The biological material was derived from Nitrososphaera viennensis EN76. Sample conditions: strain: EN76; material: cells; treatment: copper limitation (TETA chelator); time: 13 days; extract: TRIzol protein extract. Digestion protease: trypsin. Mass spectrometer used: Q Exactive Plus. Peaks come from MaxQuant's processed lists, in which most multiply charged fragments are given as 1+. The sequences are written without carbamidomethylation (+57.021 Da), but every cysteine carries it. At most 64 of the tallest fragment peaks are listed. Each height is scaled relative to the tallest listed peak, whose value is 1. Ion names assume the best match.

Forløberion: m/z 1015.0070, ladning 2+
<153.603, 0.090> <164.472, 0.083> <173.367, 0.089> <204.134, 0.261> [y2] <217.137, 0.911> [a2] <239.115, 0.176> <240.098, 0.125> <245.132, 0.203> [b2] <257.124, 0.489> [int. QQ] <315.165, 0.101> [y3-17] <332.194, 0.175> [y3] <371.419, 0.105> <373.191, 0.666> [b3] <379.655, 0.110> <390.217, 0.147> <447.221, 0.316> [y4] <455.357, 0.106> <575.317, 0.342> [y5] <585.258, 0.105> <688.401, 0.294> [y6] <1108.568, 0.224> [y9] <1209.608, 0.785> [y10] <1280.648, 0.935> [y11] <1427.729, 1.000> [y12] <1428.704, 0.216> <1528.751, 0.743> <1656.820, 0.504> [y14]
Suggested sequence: MLQQTFATYQELKDQGK
Conf.: high
Modified residues: none | Calculated mass: 2027.9986 Da | Precursor mass error: +0.4 ppm | Explained intensity: 77% | Cleavages seen: 11 of 16 | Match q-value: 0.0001 | Species: Nitrososphaera viennensis | Measured neutral mass: 2027.999 Da | Order taken from the database: M1-L2, Q4-T5, Y9-E11, G16-K17